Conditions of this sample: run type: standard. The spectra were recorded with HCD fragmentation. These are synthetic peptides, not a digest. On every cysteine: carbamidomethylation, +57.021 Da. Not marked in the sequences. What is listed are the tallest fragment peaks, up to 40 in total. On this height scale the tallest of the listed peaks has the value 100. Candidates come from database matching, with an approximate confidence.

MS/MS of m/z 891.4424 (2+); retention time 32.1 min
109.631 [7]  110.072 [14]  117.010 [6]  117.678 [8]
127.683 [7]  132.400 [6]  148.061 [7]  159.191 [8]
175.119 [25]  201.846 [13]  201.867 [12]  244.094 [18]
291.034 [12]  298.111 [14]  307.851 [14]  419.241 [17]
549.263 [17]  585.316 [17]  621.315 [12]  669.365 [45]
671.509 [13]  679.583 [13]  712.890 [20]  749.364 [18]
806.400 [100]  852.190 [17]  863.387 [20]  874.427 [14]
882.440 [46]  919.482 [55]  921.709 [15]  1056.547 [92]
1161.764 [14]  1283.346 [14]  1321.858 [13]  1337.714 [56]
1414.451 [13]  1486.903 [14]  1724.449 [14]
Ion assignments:
  175.12 y(1)
  549.26 y(5)
  806.40 y(8)
  919.48 y(9)
  1056.55 y(10)
  585.32 y(11)^2+
  1337.71 y(13)
  669.37 y(13)^2+
  712.89 y(14)^2+
  244.09 b(2)
  863.39 b(8)
  882.44 parent-H2O^2+
  419.24 internal PALH
  110.07 immonium H
Ranked matches:
  ENNSPALHIGSISATDR | 0.99
Modified residues: none | Chemical formula: C73H120N24O28 | Precursor mass error: -0.1 ppm | Intensity explained: 65% | Backbone bonds with an ion: 9 of 16 | Measured neutral mass: 1780.870 Da | Residues whose order the peaks leave open: E1-N2, P5-A6, G10-I12, S13-D16